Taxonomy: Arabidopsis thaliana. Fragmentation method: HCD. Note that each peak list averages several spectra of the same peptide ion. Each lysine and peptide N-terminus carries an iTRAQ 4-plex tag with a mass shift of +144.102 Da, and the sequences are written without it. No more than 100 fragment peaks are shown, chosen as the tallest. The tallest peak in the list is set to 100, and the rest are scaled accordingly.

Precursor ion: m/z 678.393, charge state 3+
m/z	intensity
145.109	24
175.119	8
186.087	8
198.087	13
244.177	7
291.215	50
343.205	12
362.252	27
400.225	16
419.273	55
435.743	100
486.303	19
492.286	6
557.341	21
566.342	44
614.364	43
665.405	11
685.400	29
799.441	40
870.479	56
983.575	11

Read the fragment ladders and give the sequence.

The neutral mass of the precursor (m/z 678.393, 3+) is 2032.157 Da.

y ladder, starting at 19.018 for water plus a proton, read from the C-terminus:
y1 291.215: +272.197 = K(+144.10)
y2 362.252: +71.037 = A
y3 419.273: +57.021 = G
y4 566.342: +147.069 = F
y5 665.405: +99.063 = V
End of the y ladder to MH+: 1367.76 = an open gap

The b ladder begins at 1.007 (a proton) and is read from the N-terminus:
b1 244.177: +243.170 = V with the terminal +144.10
b3 486.303: +242.126 = a mass that would fit E + L/I
b4 557.341: +71.038 = A
b5 614.364: +57.023 = G
b6 685.400: +71.036 = A
b7 799.441: +114.041 = N
b8 870.479: +71.038 = A
b9 983.575: +113.096 = L/I

From b 983.575, y 665.405 and the neutral mass: 385.19 = an open gap

These singly charged ions give only part of the sequence: V{242.126}AGANAL{385.19}VFGAK. L stands for leucine or isoleucine, which have the same mass.

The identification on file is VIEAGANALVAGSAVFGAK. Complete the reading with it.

The gap of 242.126 is IE, calculated 242.127.
The gap of 385.19 is VAGSA, calculated 385.196.
Peptide mass: 2032.156 Da (calculated).

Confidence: 99%
Interpreted peaks:
tag ion	145.109
int(AN)	186.087
b1	244.177
y1	291.215
y2	362.252
y3	419.273
b3	486.303
b4	557.341
y4	566.342
b5	614.364
y5	665.405
b6	685.400
b7	799.441
b8	870.479
b9	983.575